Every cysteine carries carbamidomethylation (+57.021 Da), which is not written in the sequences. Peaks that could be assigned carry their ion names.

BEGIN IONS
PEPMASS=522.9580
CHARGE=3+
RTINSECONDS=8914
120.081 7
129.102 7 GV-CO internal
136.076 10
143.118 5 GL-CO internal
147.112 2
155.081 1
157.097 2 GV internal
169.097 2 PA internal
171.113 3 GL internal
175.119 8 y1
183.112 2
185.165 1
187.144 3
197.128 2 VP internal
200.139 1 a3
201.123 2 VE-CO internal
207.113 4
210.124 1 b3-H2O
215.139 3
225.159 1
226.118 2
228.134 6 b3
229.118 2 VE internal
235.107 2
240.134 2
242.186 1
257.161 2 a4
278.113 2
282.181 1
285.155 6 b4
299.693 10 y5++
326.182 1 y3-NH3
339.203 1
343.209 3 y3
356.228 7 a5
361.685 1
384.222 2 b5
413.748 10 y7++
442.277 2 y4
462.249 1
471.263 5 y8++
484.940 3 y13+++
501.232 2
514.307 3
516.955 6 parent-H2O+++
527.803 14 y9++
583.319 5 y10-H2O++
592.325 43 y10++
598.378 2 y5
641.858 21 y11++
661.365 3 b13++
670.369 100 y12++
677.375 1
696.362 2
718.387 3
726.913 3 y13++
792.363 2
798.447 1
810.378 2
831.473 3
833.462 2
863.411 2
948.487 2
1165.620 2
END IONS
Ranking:
  GGLGVELDLDRVPAR (99%)
Elemental formula: C67H115N21O22
Precursor error: -0.2 ppm
Share of listed intensity explained: 80%
Backbone bonds with an ion: 12 of 14
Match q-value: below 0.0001

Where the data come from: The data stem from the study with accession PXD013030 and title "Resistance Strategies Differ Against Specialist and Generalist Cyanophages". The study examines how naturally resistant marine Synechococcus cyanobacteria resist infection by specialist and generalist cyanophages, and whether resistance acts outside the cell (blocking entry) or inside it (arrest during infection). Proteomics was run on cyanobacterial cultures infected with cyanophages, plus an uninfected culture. Sample conditions: organism: Synechococcus; treatment: cyanophage infection. Protein digestion was performed with trypsin. Precursors were fragmented using HCD; instrument: Q Exactive.